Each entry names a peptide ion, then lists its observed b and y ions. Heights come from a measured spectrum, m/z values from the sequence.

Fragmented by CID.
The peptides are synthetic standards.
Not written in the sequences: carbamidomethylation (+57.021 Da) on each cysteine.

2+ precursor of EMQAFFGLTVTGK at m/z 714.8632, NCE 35
822.472 <100> y8
675.404 <73> y7
969.540 <52> y9
505.298 <30> y5
1040.578 <30> y10
584.822 <22> y11^2
607.254 <19> b5
754.323 <18> b6
305.182 <16> y3
404.250 <16> y4
618.382 <12> y6
924.428 <11> b8
1168.636 <10> y11
1025.476 <8> b9
1225.592 <7> b11
389.149 <6> b3
460.186 <5> b4
650.342 <5> y12^2
811.344 <4> b7
1124.544 <3> b10
1282.614 <3> b12
261.090 <3> b2
204.134 <2> y2
485.274 <1> y9^2
520.792 <1> y10^2
309.695 <1> y6^2
411.740 <1> y8^2
338.205 <1> y7^2
1299.677 <1> y12

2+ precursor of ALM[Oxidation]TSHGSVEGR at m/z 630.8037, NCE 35
604.305 <100> y6
538.743 <97> y10^2
741.364 <86> y7
929.444 <57> y9
1029.467 <44> b10
232.140 <41> y2
828.396 <41> y8
547.283 <19> y5
657.302 <18> b6
595.285 <17> y11^2
361.183 <15> y3
465.225 <11> y9^2
460.251 <10> y4
900.424 <10> b9
714.324 <9> b7
332.164 <9> b3
1076.479 <8> y10
801.356 <8> b8
371.186 <6> y7^2
520.244 <6> b5
433.212 <4> b4
1086.488 <4> b11
185.128 <3> b2
414.702 <2> y8^2
401.182 <1> b8^2
357.666 <1> b7^2
329.155 <1> b6^2
450.716 <1> b9^2

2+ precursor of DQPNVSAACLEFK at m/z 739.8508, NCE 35
618.308 <100> y11^2
925.445 <22> y8
1235.609 <21> y11
712.326 <11> b7
554.257 <10> b5
696.339 <8> y5
767.376 <7> y6
838.413 <7> y7
641.289 <6> b6
682.337 <4> y12^2
1024.513 <3> y9
244.093 <3> b2
536.308 <3> y4
569.782 <2> y10^2
1138.556 <2> y10
423.224 <2> y3
294.181 <2> y2
1332.589 <2> b12
1056.478 <2> b10
1185.521 <2> b11
455.188 <1> b4
783.363 <1> b8
943.394 <1> b9
341.146 <1> b3
463.226 <1> y8^2
384.191 <1> y6^2

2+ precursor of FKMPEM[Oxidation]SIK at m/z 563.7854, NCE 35
851.400 <100> y7
720.360 <85> y6
276.171 <38> b2
407.211 <34> b3
490.251 <10> y8^2
980.458 <6> b8
494.264 <3> y4
490.733 <2> b8^2
633.307 <2> b5
623.307 <1> y5
426.204 <1> y7^2
260.197 <1> y2
780.342 <1> b6
867.374 <1> b7
504.264 <1> b4
979.495 <1> y8
347.229 <1> y3
434.191 <1> b7^2
312.157 <1> y5^2
317.157 <1> b5^2

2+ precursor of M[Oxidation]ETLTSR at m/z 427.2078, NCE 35
577.330 <100> y5
277.085 <63> b2
363.199 <57> y3
378.133 <54> b3
476.283 <46> y4
175.119 <26> y1
592.265 <24> b5
262.151 <22> y2
706.373 <20> y6
679.297 <16> b6
289.169 <14> y5^2
491.217 <10> b4

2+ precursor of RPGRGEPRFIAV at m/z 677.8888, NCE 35
702.430 <100> y6
599.838 <45> y11^2
619.349 <35> b11^2
653.348 <32> b6
524.305 <16> b5
888.494 <12> y8
1101.616 <9> y10
254.161 <7> b2
467.284 <6> b4
453.754 <6> b8^2
1198.669 <6> y11
311.183 <5> b3
527.289 <4> b9^2
831.472 <3> y7
583.831 <3> b10^2
551.312 <3> y10^2
1044.595 <2> y9
605.377 <2> y5
522.801 <2> y9^2
449.276 <1> y4
375.704 <1> b7^2
327.178 <1> b6^2
416.240 <1> y7^2
750.401 <1> b7
906.502 <1> b8
302.207 <1> y3
1053.570 <1> b9

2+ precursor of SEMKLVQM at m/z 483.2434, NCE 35
816.428 <100> b7
688.370 <87> b6
749.405 <79> y6
408.718 <72> b7^2
217.082 <46> b2
278.117 <37> y2
150.058 <23> y1
618.364 <18> y5
589.301 <11> b5
377.185 <10> y3
348.122 <10> b3
490.269 <3> y4
375.206 <3> y6^2
439.727 <2> y7^2
476.217 <2> b4
344.689 <2> b6^2
295.154 <1> b5^2
878.447 <1> y7

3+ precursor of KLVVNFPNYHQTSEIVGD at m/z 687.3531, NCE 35
935.497 <100> b16^2
885.962 <64> b15^2
829.420 <13> b14^2
964.007 <13> b17^2
290.135 <4> y3
721.383 <2> b12^2
403.219 <1> y4
554.366 <1> b5
764.899 <1> b13^2
606.830 <1> b10^2
440.323 <1> b4
966.479 <1> y17^2
532.261 <1> y5
341.255 <1> b3
619.293 <1> y6
631.786 <1> y11^2
860.402 <1> y15^2
753.847 <1> y13^2
810.868 <1> y14^2
538.300 <1> b9^2
680.312 <1> y12^2
701.434 <1> b6
720.341 <1> y7
798.487 <1> b7
848.400 <1> y8
399.747 <1> b7^2
1075.594 <1> b9
985.458 <1> y9
242.186 <1> b2
909.936 <1> y16^2
912.530 <1> b8
220.665 <1> b4^2
1212.652 <1> b10
493.233 <1> y9^2
1262.565 <1> y11
277.687 <1> b5^2
1148.522 <1> y10

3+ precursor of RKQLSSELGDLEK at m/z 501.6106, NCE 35
561.288 <100> y5
674.372 <70> y6
389.239 <49> y3
557.796 <46> b10^2
678.859 <36> b12^2
890.447 <29> y8
415.230 <27> b7^2
471.772 <25> b8^2
803.415 <18> y7
614.338 <16> b11^2
613.378 <15> b5
526.346 <15> b4
829.453 <10> b7
413.262 <9> b3
276.155 <9> y2
977.479 <8> y9
337.690 <8> y6^2
263.677 <8> b4^2
307.193 <7> b5^2
285.203 <6> b2
350.709 <5> b6^2
445.727 <5> y8^2
700.410 <4> b6
147.113 <4> y1
942.537 <2> b8
673.862 <1> y12^2
195.123 <1> y3^2
1114.585 <1> b10
504.266 <1> y4
402.211 <1> y7^2
1090.563 <1> y10
489.243 <1> y9^2
207.135 <1> b3^2
609.814 <1> y11^2
281.148 <1> y5^2
999.558 <1> b9
1227.669 <1> b11
1218.621 <1> y11
143.105 <1> b2^2

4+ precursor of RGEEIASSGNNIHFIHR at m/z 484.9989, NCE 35
641.326 <100> y11^2
427.886 <51> y11^3
554.294 <50> y9^2
585.299 <45> b5
472.215 <42> b4
328.672 <38> b6^2
676.845 <32> y12^2
597.810 <32> y10^2
451.565 <32> y12^3
656.336 <20> b6
372.188 <13> b7^2
614.799 <13> b12^2
588.292 <9> b16^3
415.704 <8> b8^2
398.876 <7> y10^3
525.783 <7> y8^2
175.119 <7> y1
572.330 <7> y4
293.153 <7> b5^2
343.172 <6> b3
355.198 <5> y5^2
532.274 <4> y14^3
425.262 <4> y3
444.215 <4> b9^2
743.368 <3> b7
594.296 <3> y16^3
542.606 <3> b15^3
504.911 <3> b14^3
575.289 <3> y15^3
501.236 <3> b10^2
709.389 <3> y5
312.178 <3> y2
214.130 <2> b2
274.829 <2> y6^3
213.135 <2> y3^2
756.863 <2> b14^2
822.473 <2> y6
733.387 <1> y13^2
156.593 <1> y2^2
830.400 <1> b8
489.260 <1> y13^3
813.405 <1> b15^2
191.448 <1> y4^3
172.090 <1> b3^2
237.135 <1> y5^3
142.425 <1> y3^3
1050.559 <1> y8
890.940 <1> y16^2